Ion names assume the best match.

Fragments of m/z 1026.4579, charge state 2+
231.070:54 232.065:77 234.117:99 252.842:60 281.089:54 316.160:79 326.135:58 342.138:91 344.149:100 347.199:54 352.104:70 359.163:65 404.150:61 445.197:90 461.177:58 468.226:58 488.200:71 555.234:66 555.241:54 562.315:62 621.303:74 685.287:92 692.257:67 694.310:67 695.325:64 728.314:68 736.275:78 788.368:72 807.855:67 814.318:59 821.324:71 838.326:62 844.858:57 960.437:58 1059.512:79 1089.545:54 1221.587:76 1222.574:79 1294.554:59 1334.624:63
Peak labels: 347.199 y_3 | 1221.587 y_10 | 344.149 b_3 | 445.197 b_4 | 960.437 b_16 2+ | 326.135 b_3-H2O | 555.241 b_5-H2O | 814.318 b_7-NH3 | 844.858 b_14-NH3 2+ | 488.200 int. TQEE
Ranked matches:
  DDITQEEYGEFYKSLTN (prob. 0.90)
Elemental formula: C90H130N20O35 | Intensity explained: 25% | Bond coverage: 5 of 16 | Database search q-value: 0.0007

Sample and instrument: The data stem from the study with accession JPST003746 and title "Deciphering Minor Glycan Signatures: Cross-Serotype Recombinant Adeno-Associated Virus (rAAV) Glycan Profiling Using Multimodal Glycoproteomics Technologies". Experimental condition: organism: adeno-associated virus (recombinant vector); strain: AAV serotype 5; material: purified recombinant AAV vector preparation. Proteins were proteolysed with Asp-N. Run on timsTOF fleX MALDI-2.